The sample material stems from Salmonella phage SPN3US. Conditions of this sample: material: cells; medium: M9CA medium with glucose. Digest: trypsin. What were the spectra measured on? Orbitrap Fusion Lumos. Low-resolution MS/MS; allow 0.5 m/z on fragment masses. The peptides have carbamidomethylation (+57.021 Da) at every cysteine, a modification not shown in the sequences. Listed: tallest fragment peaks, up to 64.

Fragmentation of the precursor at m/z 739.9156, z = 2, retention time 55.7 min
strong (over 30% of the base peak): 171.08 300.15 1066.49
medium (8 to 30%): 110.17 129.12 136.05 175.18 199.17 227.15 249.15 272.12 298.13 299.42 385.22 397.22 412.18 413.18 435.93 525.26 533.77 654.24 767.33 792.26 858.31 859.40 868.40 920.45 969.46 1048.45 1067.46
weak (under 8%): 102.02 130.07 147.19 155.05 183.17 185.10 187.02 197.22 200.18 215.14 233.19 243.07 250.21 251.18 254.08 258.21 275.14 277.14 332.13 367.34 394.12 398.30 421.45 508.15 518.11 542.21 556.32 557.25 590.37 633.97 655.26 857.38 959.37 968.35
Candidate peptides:
#1 LGEIPTTIELHQK, secure
Formula: C66H111N17O21; Theoretical neutral mass: 1477.8140 Da; Error: +1.8 ppm; Matched intensity: 55%; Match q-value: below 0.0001; Taxon: Salmonella phage; Precursor neutral mass: 1477.817 Da
Explained peaks: 110.17: imm H, 129.12: y1-H2O, 147.19: y1, 171.08: b2, 272.12: a3, 275.14: y2, 300.15: b3, 385.22: a4, 394.12: y3-H2O, 412.18: y3, 413.18: b4, 508.15: y4-NH3, 525.26: y4, 533.77: y9^2+, 590.37: y10^2+, 654.24: y5, 655.26: y5 isotope, 767.33: y6, 868.40: y7, 969.46: y8, 1048.45: y9-H2O, 1066.49: y9